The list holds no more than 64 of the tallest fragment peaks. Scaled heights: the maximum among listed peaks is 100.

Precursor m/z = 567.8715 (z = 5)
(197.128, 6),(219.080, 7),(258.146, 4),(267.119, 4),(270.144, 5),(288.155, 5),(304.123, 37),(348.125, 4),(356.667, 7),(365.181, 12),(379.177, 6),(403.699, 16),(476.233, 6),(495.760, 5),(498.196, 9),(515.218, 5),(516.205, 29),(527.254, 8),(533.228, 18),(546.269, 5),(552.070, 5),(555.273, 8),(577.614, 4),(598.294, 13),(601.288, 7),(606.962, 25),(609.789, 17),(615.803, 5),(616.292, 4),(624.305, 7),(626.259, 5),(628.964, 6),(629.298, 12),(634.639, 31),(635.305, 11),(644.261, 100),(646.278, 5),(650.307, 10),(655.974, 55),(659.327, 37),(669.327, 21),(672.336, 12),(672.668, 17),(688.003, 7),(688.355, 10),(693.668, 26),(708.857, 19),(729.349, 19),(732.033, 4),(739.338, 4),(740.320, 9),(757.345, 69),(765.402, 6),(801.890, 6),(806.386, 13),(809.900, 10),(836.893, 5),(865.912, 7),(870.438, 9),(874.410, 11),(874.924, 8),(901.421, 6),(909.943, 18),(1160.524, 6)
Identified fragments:
* 219.080 = int M[+15.9949]A
* 258.146 = y2-H2O
* 348.125 = int M[+15.9949]AE
* 379.177 = b6 2+
* 403.699 = y7 2+
* 495.760 = y9 2+
* 498.196 = b4-H2O
* 515.218 = int RDDQ
* 516.205 = b4
* 527.254 = y4
* 598.294 = y5
* 606.962 = y16 3+
* 615.803 = y11-NH3 2+
* 624.305 = y11 2+
* 626.259 = b5-H2O
* 644.261 = b5
* 655.974 = y17 3+
* 669.327 = y6
* 688.355 = y12 2+
* 693.668 = y18 3+
* 729.349 = a6
* 739.338 = b6-H2O
* 740.320 = b6-NH3
* 757.345 = b6
* 806.386 = y7
* 809.900 = y14 2+
* 865.912 = y15-NH3 2+
* 870.438 = b7
* 874.410 = y15 2+
* 901.421 = y16-NH3 2+
* 909.943 = y16 2+
Sequences that fit:
* ERDDQLLM[+15.9949]AENEKQEALHAAHNEK (0.99)
PTMs: oxidation on M8 | Chemical formula: C116H187N37O44S | Monoisotopic mass: 2834.3253 Da | Backbone bonds with an ion: 14 of 23 | Order not fixed by the main ion series: E1-D4, N11-E12, Q14-E15, A16-L17, H21-K24

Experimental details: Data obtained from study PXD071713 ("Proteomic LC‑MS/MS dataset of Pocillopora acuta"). Sample from Pocillopora acuta. Conditions of this sample: material: whole larvae (pool of 10); time: stage 4 settler. Proteolytic enzyme: trypsin. Acquisition: HCD on Q Exactive HF.